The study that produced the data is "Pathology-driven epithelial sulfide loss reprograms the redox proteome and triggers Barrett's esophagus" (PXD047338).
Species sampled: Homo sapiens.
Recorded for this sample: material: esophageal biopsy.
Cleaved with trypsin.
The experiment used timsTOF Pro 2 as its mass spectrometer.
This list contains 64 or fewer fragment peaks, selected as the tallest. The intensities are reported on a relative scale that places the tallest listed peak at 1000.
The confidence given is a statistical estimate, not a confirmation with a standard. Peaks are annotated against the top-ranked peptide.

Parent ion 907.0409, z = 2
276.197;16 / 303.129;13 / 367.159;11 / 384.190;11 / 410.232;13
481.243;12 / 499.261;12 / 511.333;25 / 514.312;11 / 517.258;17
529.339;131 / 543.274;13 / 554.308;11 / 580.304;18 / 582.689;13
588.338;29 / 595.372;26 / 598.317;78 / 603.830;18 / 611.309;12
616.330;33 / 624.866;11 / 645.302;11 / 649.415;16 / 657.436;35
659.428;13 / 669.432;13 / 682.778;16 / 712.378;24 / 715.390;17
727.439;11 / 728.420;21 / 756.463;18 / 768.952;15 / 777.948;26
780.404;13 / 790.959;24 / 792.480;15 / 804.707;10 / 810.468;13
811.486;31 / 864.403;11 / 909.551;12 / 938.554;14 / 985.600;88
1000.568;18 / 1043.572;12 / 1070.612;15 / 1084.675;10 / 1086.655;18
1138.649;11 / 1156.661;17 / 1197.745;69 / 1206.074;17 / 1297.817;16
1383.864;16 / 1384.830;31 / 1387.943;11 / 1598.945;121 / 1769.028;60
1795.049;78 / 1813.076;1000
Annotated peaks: 529.339 [y5] | 657.436 [y6 +K] | 985.600 [y9 +TNL] | 1084.675 [y10 +V] | 1197.745 [y11 +L] | 1383.864 [y13 +SV] | 756.463 [y14++ +Q] | 1598.945 [y15 +S] | 517.258 [b5] | 616.330 [b6 +V] | 1043.572 [b10] | 1156.661 [b11 +L] | 511.333 [y5-H2O] | 790.959 [y15-H2O++] | 499.261 [b5-H2O] | 598.317 [b6-H2O] | 712.378 [b7-NH3] | 810.468 [b8-H2O] | 1138.649 [b11-H2O] | 588.338 [a6] | 1813.076 [p] | 303.129 [internal-SQS]
Candidate: TISQSVLVTNLKPATIK
Assignment confidence: near certain
Could also be: none in contention
PTMs: none | Calculated monoisotopic mass: 1812.0720 Da | Precursor mass error: -2.6 ppm | Explained intensity: 71% | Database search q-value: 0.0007 | Species: Homo sapiens | Termini: one end was not made by the enzyme | Residues the ladder does not order: T1-I2, T9-N10, P13-K17